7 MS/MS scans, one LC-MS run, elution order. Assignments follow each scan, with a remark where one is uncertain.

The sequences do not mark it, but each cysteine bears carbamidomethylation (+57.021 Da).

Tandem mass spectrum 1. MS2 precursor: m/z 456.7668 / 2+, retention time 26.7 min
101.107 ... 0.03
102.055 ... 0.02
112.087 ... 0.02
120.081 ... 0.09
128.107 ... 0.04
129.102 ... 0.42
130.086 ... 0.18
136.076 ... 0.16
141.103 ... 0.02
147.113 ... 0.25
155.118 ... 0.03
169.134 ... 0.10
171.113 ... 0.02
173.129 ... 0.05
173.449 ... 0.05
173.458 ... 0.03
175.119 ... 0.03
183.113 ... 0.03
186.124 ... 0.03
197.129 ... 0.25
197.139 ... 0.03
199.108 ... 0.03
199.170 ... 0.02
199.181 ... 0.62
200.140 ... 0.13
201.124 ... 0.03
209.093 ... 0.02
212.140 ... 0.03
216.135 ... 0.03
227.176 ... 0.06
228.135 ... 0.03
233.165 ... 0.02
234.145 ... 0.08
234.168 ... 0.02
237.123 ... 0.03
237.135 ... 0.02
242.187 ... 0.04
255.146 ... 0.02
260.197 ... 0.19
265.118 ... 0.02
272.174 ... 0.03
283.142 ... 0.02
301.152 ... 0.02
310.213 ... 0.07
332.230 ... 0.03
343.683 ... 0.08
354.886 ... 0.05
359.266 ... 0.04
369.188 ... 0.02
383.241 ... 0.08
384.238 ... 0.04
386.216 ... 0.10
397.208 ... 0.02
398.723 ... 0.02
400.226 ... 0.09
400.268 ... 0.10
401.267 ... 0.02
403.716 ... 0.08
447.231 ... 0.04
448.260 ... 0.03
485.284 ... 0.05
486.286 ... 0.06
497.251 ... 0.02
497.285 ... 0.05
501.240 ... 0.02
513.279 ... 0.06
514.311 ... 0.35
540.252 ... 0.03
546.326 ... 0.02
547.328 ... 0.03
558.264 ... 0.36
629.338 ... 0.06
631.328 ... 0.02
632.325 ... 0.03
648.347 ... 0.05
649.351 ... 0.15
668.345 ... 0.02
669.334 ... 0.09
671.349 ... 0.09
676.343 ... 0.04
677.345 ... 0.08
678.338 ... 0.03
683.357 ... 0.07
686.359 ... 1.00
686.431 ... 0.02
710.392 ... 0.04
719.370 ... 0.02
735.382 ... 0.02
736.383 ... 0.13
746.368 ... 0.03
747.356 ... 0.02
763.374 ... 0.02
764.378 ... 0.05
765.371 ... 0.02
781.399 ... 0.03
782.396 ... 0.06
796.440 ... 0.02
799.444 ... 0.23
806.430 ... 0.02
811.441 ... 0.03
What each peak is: 101.107: immonium K | 112.087: immonium R-NH3 | 129.102: y1-H2O+ | 130.086: y1-NH3+ | 147.113: y1+ | 171.113: int(IG) | 199.181: a2+ | 227.176: b2+ | 343.683: y6++ | 383.241: y3-NH3+ | 400.226: y7++ | 400.268: y3+ | 497.285: y4-NH3+ | 514.311: y4+ | 629.338: y5+ | 668.345: y6-H2O+ | 669.334: y6-NH3+ | 686.359: y6+ | 799.444: y7+
Best candidate: IIGDNPRK (confident, 98%)
Mods: none; Share of listed intensity explained: 48%; Cleavages seen: 6 of 7; Taxon: Fusobacterium nucleatum; Neutral mass: 911.519 Da
Probably co-isolated: NIREYSK (2+, m/z 455.24): 228.135: b2+ | 234.145: y2+ | 384.238: b3+ | 397.208: y3+ | 513.279: b4+ | 676.343: b5+ | 763.374: b6+

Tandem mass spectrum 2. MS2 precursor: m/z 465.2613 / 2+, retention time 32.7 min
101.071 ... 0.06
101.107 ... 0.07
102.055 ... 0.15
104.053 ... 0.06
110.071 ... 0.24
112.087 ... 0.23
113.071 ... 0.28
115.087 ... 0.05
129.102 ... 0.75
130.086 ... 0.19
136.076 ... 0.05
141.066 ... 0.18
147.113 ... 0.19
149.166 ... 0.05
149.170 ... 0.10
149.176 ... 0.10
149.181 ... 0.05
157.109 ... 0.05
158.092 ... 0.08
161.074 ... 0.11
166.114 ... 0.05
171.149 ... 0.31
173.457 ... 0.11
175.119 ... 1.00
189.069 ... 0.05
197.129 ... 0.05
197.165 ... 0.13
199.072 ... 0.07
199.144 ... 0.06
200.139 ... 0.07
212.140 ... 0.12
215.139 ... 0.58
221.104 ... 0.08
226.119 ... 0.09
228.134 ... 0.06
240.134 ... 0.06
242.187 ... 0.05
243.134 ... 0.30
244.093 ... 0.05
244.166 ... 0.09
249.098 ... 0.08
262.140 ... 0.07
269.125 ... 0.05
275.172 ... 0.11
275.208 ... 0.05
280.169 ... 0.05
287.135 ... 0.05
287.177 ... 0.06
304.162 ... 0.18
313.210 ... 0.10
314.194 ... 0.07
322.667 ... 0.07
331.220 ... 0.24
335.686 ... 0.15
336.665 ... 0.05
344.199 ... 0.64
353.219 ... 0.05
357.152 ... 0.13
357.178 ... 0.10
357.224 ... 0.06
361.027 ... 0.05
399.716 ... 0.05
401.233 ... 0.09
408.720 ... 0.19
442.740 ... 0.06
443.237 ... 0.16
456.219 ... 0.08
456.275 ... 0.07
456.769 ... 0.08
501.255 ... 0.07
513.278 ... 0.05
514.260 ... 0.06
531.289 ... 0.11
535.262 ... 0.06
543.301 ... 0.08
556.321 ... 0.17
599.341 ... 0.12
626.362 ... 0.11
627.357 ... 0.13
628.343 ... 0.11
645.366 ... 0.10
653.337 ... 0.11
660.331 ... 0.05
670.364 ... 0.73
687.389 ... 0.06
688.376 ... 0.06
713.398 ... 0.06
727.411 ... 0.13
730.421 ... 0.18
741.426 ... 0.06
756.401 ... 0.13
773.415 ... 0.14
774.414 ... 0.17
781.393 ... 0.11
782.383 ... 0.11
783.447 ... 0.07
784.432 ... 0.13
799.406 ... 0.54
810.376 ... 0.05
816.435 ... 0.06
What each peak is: 102.055: immonium E | 112.087: immonium R-NH3 | 157.109: y1-H2O+ | 158.092: y1-NH3+ | 175.119: y1+ | 215.139: a2+ | 243.134: b2+ | 287.135: y2-NH3+ | 287.177: y4++ | 304.162: y2+ | 335.686: y5-NH3++ | 344.199: y5++ | 357.178: b3+ | 399.716: y6-H2O++ | 408.720: y6++ | 443.237: y3-NH3+ | 513.278: int(ENLR) | 556.321: y4-NH3+ | 626.362: b5+ | 670.364: y5-NH3+ | 687.389: y5+ | 799.406: y6-NH3+ | 816.435: y6+
Best candidate: LENLRER (leaning, 75%)
Neutral mass: 928.508 Da

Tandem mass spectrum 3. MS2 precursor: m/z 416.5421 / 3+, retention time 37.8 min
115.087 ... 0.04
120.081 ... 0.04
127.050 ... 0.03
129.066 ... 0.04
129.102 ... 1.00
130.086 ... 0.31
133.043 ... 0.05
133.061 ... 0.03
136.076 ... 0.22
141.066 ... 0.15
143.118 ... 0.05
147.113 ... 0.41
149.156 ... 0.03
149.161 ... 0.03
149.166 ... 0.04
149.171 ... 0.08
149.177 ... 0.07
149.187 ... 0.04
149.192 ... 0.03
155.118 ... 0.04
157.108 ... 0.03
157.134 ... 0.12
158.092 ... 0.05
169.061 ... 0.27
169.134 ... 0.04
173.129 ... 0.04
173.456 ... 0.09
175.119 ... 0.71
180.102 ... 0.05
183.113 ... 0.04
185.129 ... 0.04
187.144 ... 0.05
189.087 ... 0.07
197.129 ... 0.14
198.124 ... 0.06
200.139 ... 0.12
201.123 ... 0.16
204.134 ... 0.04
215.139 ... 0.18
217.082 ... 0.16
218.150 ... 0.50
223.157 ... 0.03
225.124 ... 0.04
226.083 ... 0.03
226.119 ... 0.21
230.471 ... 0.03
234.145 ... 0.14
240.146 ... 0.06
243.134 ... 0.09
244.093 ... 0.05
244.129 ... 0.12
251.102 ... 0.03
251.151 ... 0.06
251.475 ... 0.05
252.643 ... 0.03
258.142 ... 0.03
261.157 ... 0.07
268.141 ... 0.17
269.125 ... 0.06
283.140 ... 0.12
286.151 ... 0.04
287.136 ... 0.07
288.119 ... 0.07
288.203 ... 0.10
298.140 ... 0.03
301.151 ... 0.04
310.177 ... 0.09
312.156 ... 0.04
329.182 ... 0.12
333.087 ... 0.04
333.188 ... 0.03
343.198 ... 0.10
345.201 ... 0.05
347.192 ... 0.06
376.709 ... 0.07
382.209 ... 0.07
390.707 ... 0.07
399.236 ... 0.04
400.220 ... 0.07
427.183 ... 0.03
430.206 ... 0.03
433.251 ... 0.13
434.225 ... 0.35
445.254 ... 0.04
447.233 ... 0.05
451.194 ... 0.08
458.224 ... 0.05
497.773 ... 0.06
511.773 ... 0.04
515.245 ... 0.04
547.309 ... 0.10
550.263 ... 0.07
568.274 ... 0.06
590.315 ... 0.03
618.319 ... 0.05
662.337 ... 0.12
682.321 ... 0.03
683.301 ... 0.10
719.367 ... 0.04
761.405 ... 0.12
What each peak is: none
Best candidate: unknown
Neutral mass: 1246.604 Da

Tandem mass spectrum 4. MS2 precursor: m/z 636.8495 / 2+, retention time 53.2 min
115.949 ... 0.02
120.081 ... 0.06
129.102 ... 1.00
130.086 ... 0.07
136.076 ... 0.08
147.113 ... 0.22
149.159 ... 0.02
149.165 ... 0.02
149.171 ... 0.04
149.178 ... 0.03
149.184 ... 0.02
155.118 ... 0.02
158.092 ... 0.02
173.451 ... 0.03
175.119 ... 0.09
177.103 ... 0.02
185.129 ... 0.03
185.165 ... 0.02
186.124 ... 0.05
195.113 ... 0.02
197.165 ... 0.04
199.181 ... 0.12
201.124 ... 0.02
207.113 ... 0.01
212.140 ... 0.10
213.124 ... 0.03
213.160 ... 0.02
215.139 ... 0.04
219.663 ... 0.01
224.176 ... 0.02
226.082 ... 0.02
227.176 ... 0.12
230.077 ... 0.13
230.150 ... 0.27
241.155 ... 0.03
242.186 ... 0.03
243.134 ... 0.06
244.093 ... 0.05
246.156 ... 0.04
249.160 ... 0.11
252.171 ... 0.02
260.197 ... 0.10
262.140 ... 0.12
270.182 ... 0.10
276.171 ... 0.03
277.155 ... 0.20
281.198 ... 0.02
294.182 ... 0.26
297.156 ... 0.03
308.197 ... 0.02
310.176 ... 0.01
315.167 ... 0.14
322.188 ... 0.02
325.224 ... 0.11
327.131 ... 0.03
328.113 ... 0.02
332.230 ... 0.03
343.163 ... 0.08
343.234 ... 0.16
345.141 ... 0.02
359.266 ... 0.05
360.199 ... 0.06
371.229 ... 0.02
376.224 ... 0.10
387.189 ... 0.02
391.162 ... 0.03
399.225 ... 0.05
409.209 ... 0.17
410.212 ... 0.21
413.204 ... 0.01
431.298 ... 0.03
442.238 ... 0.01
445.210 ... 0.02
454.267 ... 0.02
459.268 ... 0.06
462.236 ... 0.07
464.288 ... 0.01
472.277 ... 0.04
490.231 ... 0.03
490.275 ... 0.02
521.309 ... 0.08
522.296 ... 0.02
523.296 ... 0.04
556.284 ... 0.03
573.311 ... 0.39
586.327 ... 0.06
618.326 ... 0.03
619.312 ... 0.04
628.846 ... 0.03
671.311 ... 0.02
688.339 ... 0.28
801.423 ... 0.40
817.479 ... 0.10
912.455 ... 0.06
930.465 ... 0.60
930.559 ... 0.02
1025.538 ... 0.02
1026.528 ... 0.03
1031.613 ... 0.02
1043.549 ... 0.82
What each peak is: none
Best candidate: unknown
Neutral mass: 1271.684 Da

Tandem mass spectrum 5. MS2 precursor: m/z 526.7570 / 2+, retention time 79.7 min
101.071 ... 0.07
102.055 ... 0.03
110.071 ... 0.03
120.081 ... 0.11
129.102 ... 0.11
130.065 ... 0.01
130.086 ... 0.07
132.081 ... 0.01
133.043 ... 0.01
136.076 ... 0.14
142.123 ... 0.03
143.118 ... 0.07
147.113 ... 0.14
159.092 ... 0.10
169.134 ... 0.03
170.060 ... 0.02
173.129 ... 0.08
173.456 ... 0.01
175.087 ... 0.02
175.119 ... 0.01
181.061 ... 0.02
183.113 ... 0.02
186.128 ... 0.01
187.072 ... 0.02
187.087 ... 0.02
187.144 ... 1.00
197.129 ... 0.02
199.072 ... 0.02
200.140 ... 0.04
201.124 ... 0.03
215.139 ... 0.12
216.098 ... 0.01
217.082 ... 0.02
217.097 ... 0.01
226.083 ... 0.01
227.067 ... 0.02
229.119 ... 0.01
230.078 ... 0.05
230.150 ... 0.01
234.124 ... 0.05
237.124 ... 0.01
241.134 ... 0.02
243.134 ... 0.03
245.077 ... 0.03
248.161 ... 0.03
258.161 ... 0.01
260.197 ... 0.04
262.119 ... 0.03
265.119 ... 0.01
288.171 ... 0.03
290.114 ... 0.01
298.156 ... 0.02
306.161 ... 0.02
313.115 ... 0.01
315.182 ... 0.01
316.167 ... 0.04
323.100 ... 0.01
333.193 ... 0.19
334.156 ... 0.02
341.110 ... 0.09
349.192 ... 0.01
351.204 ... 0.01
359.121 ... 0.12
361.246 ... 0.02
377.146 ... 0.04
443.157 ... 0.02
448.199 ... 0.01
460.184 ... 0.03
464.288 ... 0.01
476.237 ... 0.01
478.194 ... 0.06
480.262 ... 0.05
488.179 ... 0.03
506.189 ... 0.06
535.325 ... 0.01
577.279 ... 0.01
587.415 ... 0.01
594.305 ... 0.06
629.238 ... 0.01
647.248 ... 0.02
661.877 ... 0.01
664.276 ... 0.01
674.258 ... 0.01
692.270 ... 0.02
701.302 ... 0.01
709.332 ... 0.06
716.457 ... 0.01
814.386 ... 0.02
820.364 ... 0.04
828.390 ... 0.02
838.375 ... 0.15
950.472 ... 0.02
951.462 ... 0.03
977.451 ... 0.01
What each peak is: 102.055: immonium E | 120.081: immonium F | 129.102: y1-H2O+ | 130.086: y1-NH3+ | 133.043: immonium C(cam) | 147.113: y1+ | 217.082: a2+ | 227.067: b2-H2O+ | 245.077: b2+ | 333.193: y3-H2O+ | 351.204: y3+ | 464.288: y4+ | 535.325: y5+
Best candidate: DECLALGFK (leaning, 80%)
Neutral mass: 1051.499 Da

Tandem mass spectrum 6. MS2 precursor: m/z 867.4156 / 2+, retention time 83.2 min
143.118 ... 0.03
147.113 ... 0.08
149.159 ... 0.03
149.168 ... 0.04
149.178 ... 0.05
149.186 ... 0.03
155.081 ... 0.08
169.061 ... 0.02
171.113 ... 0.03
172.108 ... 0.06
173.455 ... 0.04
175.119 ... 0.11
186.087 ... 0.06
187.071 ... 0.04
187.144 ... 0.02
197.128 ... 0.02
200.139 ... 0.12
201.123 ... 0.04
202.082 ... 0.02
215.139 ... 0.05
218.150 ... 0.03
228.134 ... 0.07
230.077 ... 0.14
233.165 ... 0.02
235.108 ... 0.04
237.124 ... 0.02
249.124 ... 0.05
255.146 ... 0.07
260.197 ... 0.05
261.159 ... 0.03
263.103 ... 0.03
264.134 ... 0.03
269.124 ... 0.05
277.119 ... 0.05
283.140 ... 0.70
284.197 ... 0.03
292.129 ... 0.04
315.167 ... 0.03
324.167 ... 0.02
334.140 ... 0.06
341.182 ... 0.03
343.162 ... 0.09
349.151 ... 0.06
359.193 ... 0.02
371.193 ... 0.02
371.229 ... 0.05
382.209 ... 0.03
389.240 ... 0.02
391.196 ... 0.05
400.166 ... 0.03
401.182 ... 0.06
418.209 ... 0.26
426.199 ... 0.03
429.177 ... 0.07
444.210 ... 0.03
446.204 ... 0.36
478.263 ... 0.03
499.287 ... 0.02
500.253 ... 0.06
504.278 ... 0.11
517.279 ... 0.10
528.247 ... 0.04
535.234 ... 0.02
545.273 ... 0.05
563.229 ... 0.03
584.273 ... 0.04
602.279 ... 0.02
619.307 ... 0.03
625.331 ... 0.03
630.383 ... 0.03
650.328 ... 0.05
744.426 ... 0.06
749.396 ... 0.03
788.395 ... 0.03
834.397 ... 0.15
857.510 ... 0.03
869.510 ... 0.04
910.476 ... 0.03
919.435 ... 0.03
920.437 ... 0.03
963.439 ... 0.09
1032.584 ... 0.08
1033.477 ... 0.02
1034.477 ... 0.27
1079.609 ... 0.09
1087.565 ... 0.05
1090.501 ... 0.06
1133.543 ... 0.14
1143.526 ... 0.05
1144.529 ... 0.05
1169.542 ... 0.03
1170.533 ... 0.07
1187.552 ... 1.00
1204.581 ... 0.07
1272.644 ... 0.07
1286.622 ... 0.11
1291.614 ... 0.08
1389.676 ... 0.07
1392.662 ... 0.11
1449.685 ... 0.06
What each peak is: 147.113: y1+ | 169.061: b2-H2O+ | 187.071: b2+ | 260.197: y2+ | 334.140: b3+ | 371.229: y3-H2O+ | 389.240: y3+ | 478.263: y8-NH3++ | 499.287: y4-H2O+ | 630.383: y5+ | 744.426: y6+ | 857.510: y7+
Best candidate: ADFEGQNDINIQELK (fairly confident, 85%)
Mods: none; Share of listed intensity explained: 7%; Cleavages seen: 8 of 14; Taxon: Fusobacterium nucleatum; Neutral mass: 1732.817 Da

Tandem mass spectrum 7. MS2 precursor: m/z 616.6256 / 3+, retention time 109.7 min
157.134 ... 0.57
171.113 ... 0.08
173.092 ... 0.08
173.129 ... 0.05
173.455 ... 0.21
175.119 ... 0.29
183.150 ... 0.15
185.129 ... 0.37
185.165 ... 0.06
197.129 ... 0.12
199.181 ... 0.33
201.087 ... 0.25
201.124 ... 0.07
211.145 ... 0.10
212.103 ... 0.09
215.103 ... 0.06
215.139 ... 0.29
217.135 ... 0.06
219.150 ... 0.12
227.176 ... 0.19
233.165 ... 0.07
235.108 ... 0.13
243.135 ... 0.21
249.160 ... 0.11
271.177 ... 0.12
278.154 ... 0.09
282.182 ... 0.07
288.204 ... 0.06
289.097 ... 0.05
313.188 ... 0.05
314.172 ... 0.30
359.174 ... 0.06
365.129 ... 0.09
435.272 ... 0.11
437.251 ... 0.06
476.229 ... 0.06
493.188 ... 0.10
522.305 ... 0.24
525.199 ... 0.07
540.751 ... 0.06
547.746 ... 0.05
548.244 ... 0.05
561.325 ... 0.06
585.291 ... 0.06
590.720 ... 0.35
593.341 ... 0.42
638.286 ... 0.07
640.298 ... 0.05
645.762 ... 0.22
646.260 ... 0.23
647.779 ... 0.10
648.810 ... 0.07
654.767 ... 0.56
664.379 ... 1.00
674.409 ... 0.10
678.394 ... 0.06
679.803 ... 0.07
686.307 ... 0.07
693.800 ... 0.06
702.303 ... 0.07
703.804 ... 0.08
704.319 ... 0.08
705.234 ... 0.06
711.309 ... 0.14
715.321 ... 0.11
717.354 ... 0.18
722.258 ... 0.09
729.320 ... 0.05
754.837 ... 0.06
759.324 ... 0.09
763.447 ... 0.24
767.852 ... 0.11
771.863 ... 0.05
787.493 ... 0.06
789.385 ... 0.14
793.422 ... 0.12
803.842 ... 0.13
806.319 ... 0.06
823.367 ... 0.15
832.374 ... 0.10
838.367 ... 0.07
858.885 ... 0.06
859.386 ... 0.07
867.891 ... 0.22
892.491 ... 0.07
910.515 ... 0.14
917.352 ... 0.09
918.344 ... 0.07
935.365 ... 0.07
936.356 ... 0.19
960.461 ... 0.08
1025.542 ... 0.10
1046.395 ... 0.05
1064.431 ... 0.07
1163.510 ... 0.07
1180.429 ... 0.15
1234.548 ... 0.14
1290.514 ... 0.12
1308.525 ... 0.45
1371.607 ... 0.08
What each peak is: none
Best candidate: no confident match
Neutral mass: 1846.855 Da

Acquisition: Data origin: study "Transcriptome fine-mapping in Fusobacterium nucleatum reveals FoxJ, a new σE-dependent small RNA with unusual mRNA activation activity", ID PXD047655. Sampled organism(s): Fusobacterium nucleatum subsp. nucleatum ATCC 23726. Proteins were proteolysed with trypsin. For these measurements the instrument was Orbitrap Fusion and fragmentation was done by HCD.